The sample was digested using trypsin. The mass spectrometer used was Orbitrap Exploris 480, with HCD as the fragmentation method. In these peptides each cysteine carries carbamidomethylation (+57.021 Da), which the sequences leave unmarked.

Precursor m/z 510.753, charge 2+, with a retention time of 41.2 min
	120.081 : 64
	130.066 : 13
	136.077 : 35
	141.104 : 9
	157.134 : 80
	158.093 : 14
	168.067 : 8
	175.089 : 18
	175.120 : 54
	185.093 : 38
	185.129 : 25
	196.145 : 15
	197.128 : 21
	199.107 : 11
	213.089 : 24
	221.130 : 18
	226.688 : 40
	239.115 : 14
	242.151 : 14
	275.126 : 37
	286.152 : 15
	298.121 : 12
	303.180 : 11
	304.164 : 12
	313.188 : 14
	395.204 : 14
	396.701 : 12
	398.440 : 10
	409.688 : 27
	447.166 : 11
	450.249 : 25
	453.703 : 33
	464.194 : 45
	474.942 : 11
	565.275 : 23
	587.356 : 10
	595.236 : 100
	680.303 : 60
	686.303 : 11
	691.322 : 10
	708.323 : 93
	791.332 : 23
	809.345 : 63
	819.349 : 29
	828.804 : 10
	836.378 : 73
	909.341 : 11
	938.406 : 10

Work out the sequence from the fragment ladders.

The precursor at m/z 510.753 with charge 2+ has a neutral mass of 1019.491 Da.

y ladder, starting at 19.018 for water plus a proton, read from the C-terminus:
y1 175.120: +156.102 = R
y2 304.164: +129.044 = E
y3 464.194: +160.030 = C(+57.02)
y4 595.236: +131.042 = M
y5 708.323: +113.087 = L/I
y6 836.378: +128.055 = Q
Step from the last y ion to MH+: 184.12 = maybe A + L/I; order not shown

b-ion ladder, read starting at the N-terminus, from a single proton (1.007):
b2 185.129: +184.122 = maybe A + L/I; order not shown
b3 313.188: +128.059 = Q

That gives <gap 184.122>QLMCER; these steps do not settle the rest. Each L may be isoleucine.

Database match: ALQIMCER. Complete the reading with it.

AL weighs 184.121, for the gap of 184.122.
Total: 1019.489 Da calculated, 1019.491 Da from the precursor.

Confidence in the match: 0.99
Fragment ions:
- 157.134: a2
- 158.093: y1-17
- 175.120: y1
- 185.129: b2
- 242.151: int. LQ
- 286.152: y2-18
- 298.121: y4^2
- 304.164: y2
- 313.188: b3
- 409.688: y6-18^2
- 447.166: y3-17
- 464.194: y3
- 595.236: y4
- 708.323: y5
- 819.349: y6-17
- 836.378: y6